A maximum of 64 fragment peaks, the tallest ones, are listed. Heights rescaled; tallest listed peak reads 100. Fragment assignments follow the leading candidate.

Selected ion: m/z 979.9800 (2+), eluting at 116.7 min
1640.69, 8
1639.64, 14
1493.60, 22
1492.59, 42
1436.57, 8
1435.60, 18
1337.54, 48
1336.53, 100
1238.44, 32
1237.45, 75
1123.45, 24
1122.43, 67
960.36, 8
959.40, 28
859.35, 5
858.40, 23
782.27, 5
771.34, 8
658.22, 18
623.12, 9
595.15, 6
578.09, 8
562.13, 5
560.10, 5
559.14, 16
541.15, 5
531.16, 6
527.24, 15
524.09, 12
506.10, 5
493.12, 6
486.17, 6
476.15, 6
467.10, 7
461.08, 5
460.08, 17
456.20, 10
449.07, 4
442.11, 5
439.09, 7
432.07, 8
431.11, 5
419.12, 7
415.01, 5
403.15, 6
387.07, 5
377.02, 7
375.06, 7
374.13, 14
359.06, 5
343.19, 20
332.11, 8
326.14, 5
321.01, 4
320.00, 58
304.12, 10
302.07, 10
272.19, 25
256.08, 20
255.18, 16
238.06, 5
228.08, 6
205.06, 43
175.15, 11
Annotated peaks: 175.15: y1, 205.06: b2, 255.18: y2-NH3 or y5-H2O++, 272.19: y2, 302.07: b3-H2O, 320.00: b3, 326.14: y3-NH3, 343.19: y3, 449.07: b4-H2O, 456.20: y4, 467.10: b4, 506.10: b5-H2O, 524.09: b5, 527.24: y5, 595.15: a6, 623.12: b6, 658.22: y6, 771.34: y7, 858.40: y8, 859.35: y8 isotope, 959.40: y9, 960.36: y9 isotope, 1122.43: y10, 1123.45: y10 isotope, 1237.45: y11, 1238.44: y11 isotope, 1336.53: y12, 1337.54: y12 isotope, 1435.60: y13, 1436.57: y13 isotope, 1492.59: y14, 1493.60: y14 isotope, 1639.64: y15, 1640.69: y15 isotope
Best match: M(+15.99)GDFGVVDYTSLMALAPR
Certainty: 99%
Modified residues: oxidation on M1
Molecular formula: C86H135N21O27S2
Theoretical neutral mass: 1957.9278 Da
Precursor error: +9.0 ppm
Share of listed intensity explained: 78%
Cleavages seen: 16 of 17
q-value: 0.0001
Source protein: Putative major head protein (ORF122, F1D1E5)
Location: 4-21

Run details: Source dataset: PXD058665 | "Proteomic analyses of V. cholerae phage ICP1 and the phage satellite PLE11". Species in the dataset: Vibrio cholerae O1 biovar El Tor str. N16961 and Vibrio phage ICP1_2006_E. Recorded for this sample: strain: ICP1_2006_Dha_E deltaCRISPR deltacas2-3; material: purified ICP1 virions; genotype: PLE-negative host; treatment: infection with ICP1_2006_Dha_E deltaCRISPR deltacas2-3 at MOI 2.5. The enzyme used for digestion was trypsin. These are HCD spectra acquired on Orbitrap Fusion Lumos. Fragment masses are of low resolution, good to about 0.5 m/z.